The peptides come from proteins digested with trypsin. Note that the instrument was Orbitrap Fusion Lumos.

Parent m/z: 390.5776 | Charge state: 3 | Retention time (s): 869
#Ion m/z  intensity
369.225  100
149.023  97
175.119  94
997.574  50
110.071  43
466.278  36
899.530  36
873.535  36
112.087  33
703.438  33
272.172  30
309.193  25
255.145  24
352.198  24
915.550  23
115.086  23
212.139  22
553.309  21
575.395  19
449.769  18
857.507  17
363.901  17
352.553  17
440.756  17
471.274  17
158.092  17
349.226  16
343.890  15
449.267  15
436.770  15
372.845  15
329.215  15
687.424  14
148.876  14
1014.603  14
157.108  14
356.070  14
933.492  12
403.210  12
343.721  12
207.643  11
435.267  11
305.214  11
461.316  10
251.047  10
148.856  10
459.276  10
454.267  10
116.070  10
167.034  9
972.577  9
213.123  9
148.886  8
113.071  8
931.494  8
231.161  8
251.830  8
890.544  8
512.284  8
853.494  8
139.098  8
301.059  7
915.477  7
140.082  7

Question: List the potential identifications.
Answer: (tmtpro)-RRSPPPR
Confidence: confident

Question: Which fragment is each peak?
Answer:
369.225,y3
175.119,y1
466.278,y4
112.087,imm R-NH3
272.172,y2
255.145,y2-NH3
352.198,y3-NH3
553.309,y5
158.092,y1-NH3
687.424,b3-NH3
157.108,y1-H2O
343.721,b3-H2O++
305.214,tag ion
461.316,b1
231.161,b1++

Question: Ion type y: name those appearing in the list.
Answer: y1, y2, y3, y4 and y5.

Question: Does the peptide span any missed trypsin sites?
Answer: Missed cleavages: 2; C-terminal to R1 and R2.

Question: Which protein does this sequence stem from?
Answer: Serine/arginine-rich splicing factor 3 (Srsf3, P84104), residues 106 to 112.

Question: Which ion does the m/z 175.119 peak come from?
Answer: Peak m/z 175.119 -> y1: the last residue (R), charge 1+.